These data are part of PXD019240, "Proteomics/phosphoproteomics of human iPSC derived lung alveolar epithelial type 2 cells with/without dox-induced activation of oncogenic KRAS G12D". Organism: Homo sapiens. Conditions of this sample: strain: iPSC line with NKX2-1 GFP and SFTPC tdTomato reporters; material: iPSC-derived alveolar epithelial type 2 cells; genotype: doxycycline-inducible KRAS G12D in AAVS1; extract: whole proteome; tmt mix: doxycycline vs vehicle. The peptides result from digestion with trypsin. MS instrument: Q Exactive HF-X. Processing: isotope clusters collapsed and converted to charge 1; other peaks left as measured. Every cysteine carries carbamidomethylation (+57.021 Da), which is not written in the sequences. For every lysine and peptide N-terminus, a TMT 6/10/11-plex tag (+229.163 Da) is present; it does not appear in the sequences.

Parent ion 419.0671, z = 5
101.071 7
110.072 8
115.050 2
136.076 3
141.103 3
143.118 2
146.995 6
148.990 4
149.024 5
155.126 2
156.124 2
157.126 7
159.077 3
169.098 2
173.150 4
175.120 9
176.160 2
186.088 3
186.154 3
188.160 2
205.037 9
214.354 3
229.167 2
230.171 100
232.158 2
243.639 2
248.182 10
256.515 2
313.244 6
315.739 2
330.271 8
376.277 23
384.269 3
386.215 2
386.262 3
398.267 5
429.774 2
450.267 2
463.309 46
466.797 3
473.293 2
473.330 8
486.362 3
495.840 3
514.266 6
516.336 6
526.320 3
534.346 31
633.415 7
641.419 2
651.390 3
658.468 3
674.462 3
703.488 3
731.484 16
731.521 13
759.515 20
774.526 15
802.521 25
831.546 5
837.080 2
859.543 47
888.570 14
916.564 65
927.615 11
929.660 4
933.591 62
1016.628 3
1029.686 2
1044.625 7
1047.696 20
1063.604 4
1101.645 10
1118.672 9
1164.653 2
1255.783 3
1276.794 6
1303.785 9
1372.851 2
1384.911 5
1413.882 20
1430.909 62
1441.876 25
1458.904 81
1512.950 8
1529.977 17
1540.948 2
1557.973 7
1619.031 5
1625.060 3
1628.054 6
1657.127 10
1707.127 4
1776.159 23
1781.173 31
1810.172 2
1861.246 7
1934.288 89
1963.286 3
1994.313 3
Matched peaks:
mz,ion
101.07,imm. Q
186.09,int. GAG
230.17,cleaved tag
232.16,y2++
376.28,y1
463.31,y2
473.29,y11+++
495.84,y5++
516.34,y3-H2O
534.35,y3
633.42,y4
674.46,b2
703.49,a3
731.48,b3
774.53,a4
802.52,b4
831.55,a5
859.54,b5
888.57,a6
916.56,b6
1016.63,a7
1029.69,y6-H2O
1044.63,b7
1047.70,y6
1101.65,b8
1430.91,a9
1441.88,b9-NH3
1458.90,b9
1529.98,a10
1540.95,b10-NH3
1557.97,b10
Possible peptides:
- SKGAGGQGKVASK [very strong]
Monoisotopic mass: 2090.2983 Da | Error: +0.4 ppm | Bonds covered: 11 of 12 | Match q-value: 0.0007 | Protein: Filamin-A (FLNA, P21333) | Protein's organism: Homo sapiens | Residues the ladder does not order: S1-K2